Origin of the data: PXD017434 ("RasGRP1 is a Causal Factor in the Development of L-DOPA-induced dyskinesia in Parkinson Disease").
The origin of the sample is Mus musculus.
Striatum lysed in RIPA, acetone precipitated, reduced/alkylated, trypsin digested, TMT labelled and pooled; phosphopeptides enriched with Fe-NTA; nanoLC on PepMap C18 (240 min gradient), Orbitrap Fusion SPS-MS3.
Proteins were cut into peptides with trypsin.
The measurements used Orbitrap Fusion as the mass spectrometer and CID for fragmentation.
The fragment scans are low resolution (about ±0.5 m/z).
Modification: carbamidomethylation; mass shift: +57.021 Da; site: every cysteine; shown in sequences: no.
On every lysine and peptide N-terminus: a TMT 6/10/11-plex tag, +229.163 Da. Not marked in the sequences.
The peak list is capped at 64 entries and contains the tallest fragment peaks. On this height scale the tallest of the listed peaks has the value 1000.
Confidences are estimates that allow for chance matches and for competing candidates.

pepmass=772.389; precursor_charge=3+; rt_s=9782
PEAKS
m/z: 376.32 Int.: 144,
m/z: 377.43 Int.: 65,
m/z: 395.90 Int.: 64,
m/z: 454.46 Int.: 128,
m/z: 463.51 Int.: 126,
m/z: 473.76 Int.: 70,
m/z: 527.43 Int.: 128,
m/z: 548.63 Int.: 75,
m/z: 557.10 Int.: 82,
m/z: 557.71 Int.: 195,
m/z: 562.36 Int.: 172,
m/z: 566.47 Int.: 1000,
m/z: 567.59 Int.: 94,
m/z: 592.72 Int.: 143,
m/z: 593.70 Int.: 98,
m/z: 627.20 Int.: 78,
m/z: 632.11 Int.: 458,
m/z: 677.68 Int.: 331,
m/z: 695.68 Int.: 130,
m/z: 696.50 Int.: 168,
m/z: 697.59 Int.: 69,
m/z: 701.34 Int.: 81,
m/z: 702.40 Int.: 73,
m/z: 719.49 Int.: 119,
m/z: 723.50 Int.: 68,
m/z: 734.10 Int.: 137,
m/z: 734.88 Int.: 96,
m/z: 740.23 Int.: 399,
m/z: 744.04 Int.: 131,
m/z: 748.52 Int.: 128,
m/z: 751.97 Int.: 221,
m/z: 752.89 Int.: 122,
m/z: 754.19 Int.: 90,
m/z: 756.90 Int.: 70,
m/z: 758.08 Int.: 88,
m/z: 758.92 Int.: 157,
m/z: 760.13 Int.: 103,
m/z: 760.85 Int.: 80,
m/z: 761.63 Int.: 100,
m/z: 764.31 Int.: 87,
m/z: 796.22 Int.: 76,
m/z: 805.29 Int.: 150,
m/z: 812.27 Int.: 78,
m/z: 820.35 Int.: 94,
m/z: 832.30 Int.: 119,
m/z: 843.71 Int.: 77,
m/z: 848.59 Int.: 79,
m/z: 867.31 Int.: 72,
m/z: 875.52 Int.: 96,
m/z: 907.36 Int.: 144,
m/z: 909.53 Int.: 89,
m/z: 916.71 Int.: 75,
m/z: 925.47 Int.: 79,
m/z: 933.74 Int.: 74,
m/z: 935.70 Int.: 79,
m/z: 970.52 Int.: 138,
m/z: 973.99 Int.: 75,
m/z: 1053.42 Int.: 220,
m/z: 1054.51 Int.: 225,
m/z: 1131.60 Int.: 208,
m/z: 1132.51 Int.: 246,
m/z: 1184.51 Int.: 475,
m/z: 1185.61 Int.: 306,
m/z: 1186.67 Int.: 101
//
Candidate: SQS(ph)LSLQMPTQQDWK (55%); alternatively S(ph)QSLSLQMPTQQDWK (20%); alternatively SQSLS(ph)LQMPTQQDWK (20%)
Too few site-determining ions to place the modification firmly.
Peak labels for the leading candidate: 566.47 (y7++), 1184.51 (b8), 632.11 (y8++), 740.23 (prec-H3PO4+++), 677.68 (y3), 1185.61 (b8 isotope), 1053.42 (b7), 1131.60 (y7), 562.36 (y2), 805.29 (y4), 376.32 (y1), 907.36 (b6-H2O), 592.72 (b8++ or b9-H3PO4++), 970.52 (b14++), 527.43 (b7++), 820.35 (b12++), 925.47 (b6), 812.27 (b5), 796.22 (y11++)